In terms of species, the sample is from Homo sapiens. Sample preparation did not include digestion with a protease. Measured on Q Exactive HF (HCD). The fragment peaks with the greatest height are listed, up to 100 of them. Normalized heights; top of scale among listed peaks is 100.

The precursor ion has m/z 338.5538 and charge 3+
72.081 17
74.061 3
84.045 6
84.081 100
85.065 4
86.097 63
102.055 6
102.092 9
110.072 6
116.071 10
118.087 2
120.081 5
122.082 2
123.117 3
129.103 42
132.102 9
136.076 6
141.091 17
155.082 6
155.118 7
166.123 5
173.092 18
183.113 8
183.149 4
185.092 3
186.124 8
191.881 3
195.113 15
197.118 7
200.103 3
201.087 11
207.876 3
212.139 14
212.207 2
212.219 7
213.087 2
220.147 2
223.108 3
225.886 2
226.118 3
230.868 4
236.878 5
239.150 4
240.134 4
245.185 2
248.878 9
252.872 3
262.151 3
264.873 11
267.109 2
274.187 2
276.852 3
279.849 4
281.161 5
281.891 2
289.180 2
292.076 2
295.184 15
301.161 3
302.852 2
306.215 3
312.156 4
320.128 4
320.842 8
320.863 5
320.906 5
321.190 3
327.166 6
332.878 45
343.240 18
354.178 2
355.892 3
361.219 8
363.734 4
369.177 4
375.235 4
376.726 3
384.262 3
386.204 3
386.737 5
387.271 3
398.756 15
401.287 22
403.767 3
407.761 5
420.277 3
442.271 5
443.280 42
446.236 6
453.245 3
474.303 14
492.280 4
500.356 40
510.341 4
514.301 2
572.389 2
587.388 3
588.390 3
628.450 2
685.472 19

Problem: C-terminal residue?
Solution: Leucine or isoleucine, symbol L/I.

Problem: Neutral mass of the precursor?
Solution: Evaluating 3 × (m/z − 1.00728) gives 1012.640 Da.

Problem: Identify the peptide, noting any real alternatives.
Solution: KAEGKVRLL [firm, 99%]

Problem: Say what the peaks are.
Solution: y1 at 132.102, y2 at 245.185, y3 at 401.287, y4 at 500.356, y5 at 628.450, y6 at 685.472, y6 2+ at 343.240, y7 2+ at 407.761, y8 2+ at 443.280, b4 at 386.204, b5 at 514.301, y3-NH3 at 384.262, y5-NH3 2+ at 306.215, y7-H2O 2+ at 398.756, b2-NH3 at 183.113, b3-NH3 at 312.156, b4-NH3 at 369.177, b4-NH3 2+ at 185.092, b7-NH3 2+ at 376.726, p-NH3 3+ at 332.878, imm V at 72.081, imm E-H2O at 84.045, imm K-NH3 at 84.081, imm L/I at 86.097, imm E at 102.055

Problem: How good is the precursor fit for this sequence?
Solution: The error is +0.3 ppm, given a calculated m/z of 338.5537.

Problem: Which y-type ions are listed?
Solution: y1, y2, y3, y4, y5, y6, y7 and y8.